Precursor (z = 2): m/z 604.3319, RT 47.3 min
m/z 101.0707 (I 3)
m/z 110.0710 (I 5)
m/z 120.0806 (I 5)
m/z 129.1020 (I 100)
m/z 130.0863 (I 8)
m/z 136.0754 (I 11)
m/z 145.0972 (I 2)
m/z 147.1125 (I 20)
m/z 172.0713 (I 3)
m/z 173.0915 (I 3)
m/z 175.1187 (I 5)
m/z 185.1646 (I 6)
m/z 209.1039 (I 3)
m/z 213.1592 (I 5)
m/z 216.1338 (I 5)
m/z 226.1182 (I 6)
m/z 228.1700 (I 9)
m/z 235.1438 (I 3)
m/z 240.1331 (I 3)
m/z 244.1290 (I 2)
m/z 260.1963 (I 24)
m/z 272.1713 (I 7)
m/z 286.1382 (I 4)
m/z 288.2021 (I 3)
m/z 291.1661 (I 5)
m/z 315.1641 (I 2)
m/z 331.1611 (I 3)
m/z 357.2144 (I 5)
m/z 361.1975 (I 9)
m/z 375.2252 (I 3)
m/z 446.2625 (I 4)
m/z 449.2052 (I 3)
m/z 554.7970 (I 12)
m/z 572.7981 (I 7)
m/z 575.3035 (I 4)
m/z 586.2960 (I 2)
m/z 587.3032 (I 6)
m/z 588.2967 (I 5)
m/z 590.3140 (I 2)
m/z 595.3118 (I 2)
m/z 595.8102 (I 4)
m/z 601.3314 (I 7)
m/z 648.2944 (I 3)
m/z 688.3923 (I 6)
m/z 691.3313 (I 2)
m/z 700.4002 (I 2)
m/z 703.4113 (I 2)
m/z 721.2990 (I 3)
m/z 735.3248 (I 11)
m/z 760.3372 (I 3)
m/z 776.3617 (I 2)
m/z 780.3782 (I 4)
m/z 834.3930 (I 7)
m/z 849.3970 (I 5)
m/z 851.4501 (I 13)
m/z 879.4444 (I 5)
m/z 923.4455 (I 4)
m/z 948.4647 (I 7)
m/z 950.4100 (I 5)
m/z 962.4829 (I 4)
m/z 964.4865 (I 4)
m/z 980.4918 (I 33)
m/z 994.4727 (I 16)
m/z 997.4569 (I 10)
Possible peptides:
#1 VKEYLEADIK (75%)
#2 VKEYLEADLK (25%)
Observed mass: 1206.649 Da
Interpreted peaks (best match):
129.1020 → y1-H2O
130.0863 → y1-NH3
136.0754 → Y immonium
147.1125 → y1
228.1700 → b2
260.1963 → y2
357.2144 → b3
375.2252 → y3
446.2625 → y4
554.7970 → y9 2+
575.3035 → y5
688.3923 → y6
851.4501 → y7
948.4647 → b8
962.4829 → y8-H2O
980.4918 → y8
Likely also present: SKDVEEFDIK [z=2] - b2 216.1338, b3 331.1611, y6 780.3782, y7 879.4444, b8 950.4100, y8 994.4727

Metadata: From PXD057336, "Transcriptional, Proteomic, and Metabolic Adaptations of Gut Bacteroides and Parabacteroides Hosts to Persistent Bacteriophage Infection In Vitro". Proteins were subjected to digestion with trypsin. Fragmentation by HCD; spectra measured on Orbitrap Exploris 480.